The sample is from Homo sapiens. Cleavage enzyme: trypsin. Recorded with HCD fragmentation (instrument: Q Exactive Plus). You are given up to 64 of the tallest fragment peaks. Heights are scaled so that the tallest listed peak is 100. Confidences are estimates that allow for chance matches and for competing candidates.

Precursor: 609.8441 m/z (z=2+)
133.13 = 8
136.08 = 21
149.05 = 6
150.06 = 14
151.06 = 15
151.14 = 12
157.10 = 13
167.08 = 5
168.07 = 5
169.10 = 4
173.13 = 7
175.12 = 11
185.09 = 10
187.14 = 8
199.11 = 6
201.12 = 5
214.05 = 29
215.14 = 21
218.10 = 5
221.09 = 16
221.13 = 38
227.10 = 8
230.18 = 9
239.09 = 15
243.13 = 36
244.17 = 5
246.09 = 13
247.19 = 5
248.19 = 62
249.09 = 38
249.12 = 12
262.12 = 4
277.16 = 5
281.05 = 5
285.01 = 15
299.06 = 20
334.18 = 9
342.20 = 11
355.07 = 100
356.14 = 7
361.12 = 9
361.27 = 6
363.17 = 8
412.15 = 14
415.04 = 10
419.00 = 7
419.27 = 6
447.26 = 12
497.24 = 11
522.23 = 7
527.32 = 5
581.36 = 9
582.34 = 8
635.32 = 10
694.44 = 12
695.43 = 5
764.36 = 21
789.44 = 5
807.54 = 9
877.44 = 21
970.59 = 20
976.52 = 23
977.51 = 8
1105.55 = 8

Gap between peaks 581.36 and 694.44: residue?
A difference of 113.08 is observed; it matches leucine or isoleucine (L/I), residue mass 113.08.

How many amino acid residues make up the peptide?
Residue count: 10.

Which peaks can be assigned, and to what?
151.14 [y1], 248.19 [y2], 361.27 [y3], 581.36 [y5], 694.44 [y6], 970.59 [y8], 249.09 [b2], 412.15 [b3], 133.13 [y1-H2O], 230.18 [y2-H2O], 185.09 [b2-CH4SO], 334.18 [int LGY], 447.26 [int YLLG], 136.08 [imm(Y)]

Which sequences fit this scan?
TM[+15.9949]YLLGYIPK[+4.0251], 99%